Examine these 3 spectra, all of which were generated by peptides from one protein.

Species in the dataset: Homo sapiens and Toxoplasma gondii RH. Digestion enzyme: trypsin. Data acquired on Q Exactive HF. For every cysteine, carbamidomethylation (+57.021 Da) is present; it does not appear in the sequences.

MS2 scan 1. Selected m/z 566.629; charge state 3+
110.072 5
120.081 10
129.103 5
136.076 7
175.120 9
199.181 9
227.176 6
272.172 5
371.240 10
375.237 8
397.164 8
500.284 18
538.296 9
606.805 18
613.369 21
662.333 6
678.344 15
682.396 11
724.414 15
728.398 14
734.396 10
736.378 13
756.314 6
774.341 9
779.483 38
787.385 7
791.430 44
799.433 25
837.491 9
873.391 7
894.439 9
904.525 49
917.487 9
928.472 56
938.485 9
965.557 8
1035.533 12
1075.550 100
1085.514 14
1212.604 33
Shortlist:
1) LLMQHFEADIEVPR [99%]
What each peak is: 175.120 is y1 | 272.172 is y2 | 371.240 is y3 | 500.284 is y4 | 613.369 is y5 | 728.398 is y6 | 799.433 is y7 | 928.472 is y8 | 1075.550 is y9 | 1212.604 is y10 | 606.805 is y10(2+) | 227.176 is b2 | 1085.514 is b9 | 199.181 is a2 | 397.164 is MQH internal | 110.072 is imm(H) | 120.081 is imm(F)

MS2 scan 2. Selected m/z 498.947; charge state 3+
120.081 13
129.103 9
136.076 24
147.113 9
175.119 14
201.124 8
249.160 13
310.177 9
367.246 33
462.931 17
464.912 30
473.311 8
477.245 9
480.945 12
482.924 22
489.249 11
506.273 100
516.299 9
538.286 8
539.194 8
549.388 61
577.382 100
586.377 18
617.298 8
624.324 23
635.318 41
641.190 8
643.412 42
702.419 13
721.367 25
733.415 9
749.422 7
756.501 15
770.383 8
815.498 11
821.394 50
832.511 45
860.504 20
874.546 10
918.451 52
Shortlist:
1) RPLPLPWEPYAR [99%]
What each peak is: 175.119 is y1 | 506.273 is y4 | 635.318 is y5 | 821.394 is y6 | 918.451 is y7 | 367.246 is b3 | 577.382 is b5 | 489.249 is y4-17 | 617.298 is y5-18 | 549.388 is a5 | 136.076 is imm(Y)

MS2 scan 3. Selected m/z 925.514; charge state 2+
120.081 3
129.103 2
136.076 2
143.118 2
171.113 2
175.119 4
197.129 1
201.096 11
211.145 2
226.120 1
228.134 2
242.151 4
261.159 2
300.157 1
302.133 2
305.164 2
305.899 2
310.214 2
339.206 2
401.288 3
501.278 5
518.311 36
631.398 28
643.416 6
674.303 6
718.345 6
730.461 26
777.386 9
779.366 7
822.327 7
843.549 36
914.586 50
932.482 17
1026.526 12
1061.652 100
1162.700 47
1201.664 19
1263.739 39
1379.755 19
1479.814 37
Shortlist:
1) GLAETDTTFALVLPVFR [90%]
What each peak is: 175.119 is y1 | 518.311 is y4 | 631.398 is y5 | 730.461 is y6 | 843.549 is y7 | 914.586 is y8 | 1061.652 is y9 | 1162.700 is y10 | 1263.739 is y11 | 1479.814 is y13 | 171.113 is b2 | 242.151 is b3 | 305.164 is y2-17 | 501.278 is y4-17 | 143.118 is a2 | 197.129 is PV internal | 211.145 is LP internal | 302.133 is AET internal | 310.214 is VLP internal | 120.081 is imm(F)

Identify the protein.
Ubiquitin carboxyl-terminal hydrolase, putative (BN1205_049480, V4ZCY1, Toxoplasma gondii).

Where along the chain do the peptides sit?
LLMQHFEADIEVPR (119-132), RPLPLPWEPYAR (282-293), GLAETDTTFALVLPVFR (773-789).

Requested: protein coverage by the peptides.
The covered part amounts to 43 of 1171 residues (4%).